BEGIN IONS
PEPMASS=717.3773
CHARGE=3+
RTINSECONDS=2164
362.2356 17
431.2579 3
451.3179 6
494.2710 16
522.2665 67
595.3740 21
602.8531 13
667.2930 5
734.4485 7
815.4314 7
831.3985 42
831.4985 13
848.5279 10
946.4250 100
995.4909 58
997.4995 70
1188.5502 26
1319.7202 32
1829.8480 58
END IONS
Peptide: [TMTpro]-GC[Carbamidomethyl]PPDDIENPRGSK[TMTpro] (confident)
Chemical formula: C78[13C]14H150N22[15N]4O30S | Intensity explained: 66% | From protein: Integrin beta-1 (ITGB1, P05556) | Species: Homo sapiens | Residues whose order the peaks leave open: P3-D5, I7-E8, P10-R11, G12-S13
Annotated peaks: 946.4250 b6, 522.2665 b2, 831.3985 b5, 1319.7202 y9, 1188.5502 b8, 595.3740 y3, 362.2356 b1, 494.2710 a2, 831.4985 y5-NH3, 602.8531 y8²⁺, 848.5279 y5, 734.4485 y4-NH3, 451.3179 y1, 667.2930 internal PPDDIE

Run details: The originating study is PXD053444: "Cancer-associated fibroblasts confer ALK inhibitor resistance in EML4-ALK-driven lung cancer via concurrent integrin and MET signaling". The sample was taken from Homo sapiens. The sample: run type: fraction series; extract: whole proteome (no phospho-enrichment); tmt channels: vehicle (DMSO) or ALK inhibitor (AL1), monoculture or coculture with fibroblasts, 4 replicates each; fraction: 09. Protease for the digest: trypsin. The instrument in this experiment was Q Exactive.